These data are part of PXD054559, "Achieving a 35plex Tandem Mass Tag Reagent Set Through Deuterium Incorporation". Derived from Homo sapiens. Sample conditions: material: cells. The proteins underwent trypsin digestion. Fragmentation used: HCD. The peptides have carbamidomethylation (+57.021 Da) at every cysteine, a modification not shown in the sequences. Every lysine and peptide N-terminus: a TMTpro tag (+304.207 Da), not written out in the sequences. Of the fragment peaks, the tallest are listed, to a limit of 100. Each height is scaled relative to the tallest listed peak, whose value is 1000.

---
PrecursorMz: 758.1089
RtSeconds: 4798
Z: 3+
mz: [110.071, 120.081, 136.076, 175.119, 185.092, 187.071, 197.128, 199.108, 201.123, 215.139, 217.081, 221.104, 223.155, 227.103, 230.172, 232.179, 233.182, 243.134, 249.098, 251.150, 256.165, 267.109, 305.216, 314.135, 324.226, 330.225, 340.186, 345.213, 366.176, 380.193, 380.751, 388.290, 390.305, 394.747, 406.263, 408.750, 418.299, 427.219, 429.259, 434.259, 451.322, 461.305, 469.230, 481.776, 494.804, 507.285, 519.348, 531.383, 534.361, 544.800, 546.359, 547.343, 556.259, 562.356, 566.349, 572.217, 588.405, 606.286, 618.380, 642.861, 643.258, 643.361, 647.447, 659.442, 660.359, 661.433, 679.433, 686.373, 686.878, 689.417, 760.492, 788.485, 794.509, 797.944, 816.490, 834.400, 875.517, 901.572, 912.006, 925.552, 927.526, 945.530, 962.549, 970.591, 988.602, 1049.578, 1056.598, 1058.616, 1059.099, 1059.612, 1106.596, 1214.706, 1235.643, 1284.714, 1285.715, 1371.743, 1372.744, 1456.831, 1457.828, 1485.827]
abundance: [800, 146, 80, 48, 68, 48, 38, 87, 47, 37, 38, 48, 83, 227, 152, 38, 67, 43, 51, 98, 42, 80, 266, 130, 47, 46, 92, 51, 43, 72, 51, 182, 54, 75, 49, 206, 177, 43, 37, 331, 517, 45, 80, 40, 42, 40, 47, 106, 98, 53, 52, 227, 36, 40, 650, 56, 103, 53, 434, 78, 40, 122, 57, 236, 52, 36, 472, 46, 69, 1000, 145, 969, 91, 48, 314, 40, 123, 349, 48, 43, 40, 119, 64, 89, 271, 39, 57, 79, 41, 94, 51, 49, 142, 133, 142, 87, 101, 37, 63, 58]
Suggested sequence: EIAAVISPELEHLDK
Conf.: 0.99
Also possible: none found
PTMs: only the fixed ones
Elemental formula: C90[13C]14H172N20[15N]4O31
Calculated monoisotopic mass: 2271.2971 Da
Share of listed intensity explained: 74%
Backbone bonds with an ion: 13 of 14
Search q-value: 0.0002
Organism: Homo sapiens
Observed mass: 2271.305 Da
Peak assignments: 689.417 -> b4, 788.485 -> b5, 110.071 -> immonium H, 566.349 -> y2, 451.322 -> y1, 679.433 -> y3, 618.380 -> b3, 901.572 -> b6, 434.259 -> b1, 816.490 -> y4, 988.602 -> b7, 305.216 -> whole tag, 227.103 -> int PE, 547.343 -> b2, 408.750 -> y4^2, 760.492 -> a5, 1285.715 -> y8 13C, 1284.714 -> y8, 314.135 -> int SPE, 643.361 -> y8^2 13C, 945.530 -> y5, 1372.744 -> y9 13C, 251.150 -> int HL, 1059.612 -> y6 13C, 340.186 -> int PEL, 970.591 -> b7-H2O, 199.108 -> int PE-CO, 1371.743 -> y9, 223.155 -> int HL-CO, 267.109 -> int EH, 469.230 -> int PELE, 1058.616 -> y6, 642.861 -> y8^2, 380.193 -> int LEH, 686.878 -> y9^2 13C, 185.092 -> int SP, 1457.828 -> b11 13C, 606.286 -> int PELEH, 249.098 -> int EH-H2O, 1214.706 -> b9, 406.263 -> a1, 519.348 -> a2, 201.123 -> int IS, 686.373 -> y9^2, 427.219 -> int ISPE, 366.176 -> int HLD, 243.134 -> int EL, 256.165 -> int IAA, 927.526 -> y5-H2O, 215.139 -> int EL-CO, 1456.831 -> b11